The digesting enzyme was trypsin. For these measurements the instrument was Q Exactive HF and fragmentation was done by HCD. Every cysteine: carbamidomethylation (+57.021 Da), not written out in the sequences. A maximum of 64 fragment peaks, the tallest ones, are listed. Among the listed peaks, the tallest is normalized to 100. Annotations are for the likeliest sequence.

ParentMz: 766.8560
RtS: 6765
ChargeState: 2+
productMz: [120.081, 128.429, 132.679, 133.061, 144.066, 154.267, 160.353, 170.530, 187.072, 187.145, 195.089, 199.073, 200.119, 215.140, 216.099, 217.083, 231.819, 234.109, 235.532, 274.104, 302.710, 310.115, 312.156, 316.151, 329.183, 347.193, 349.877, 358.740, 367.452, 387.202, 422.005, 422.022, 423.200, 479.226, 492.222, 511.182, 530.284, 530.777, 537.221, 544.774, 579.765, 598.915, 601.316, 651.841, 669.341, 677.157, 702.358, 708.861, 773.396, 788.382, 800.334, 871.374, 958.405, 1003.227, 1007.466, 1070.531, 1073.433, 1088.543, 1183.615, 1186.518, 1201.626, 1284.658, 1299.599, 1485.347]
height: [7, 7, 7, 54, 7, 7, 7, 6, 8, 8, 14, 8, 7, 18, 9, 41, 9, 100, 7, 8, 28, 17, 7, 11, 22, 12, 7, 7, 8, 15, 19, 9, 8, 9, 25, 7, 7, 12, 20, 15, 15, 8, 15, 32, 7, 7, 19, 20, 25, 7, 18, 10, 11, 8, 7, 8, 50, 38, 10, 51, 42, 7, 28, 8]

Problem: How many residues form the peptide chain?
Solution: 14 amino acid residues.

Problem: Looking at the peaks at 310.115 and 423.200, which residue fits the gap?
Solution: They sit 113.085 apart, and that matches leucine or isoleucine (L/I) (residue mass 113.084).

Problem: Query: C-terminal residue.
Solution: Asparagine (N).

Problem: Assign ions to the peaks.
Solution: {"y1": 133.061, "y2": 234.109, "y3": 347.193, "b2": 195.089, "b3": 310.115, "b4": 423.200, "b7": 800.334, "b8": 871.374, "b9": 958.405, "b10": 1073.433, "b10^2": 537.221, "b11": 1186.518, "b12": 1299.599, "y2-18": 216.099, "y2-17": 217.083, "y3-18": 329.183, "b5-98": 492.222, "b7-98": 702.358, "b8-98": 773.396, "b8-98^2": 387.202, "b11-98": 1088.543, "b11-98^2": 544.774, "b12-98": 1201.626, "b12-98^2": 601.316, "b13-98^2": 651.841, "internal LT-28": 187.145, "internal LT": 215.140, "internal ASD": 274.104, "internal SDI": 316.151}

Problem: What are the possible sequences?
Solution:
#1 GHDLS[Phospho]PLASDILTN: 0.99

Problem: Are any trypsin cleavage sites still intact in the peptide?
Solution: No.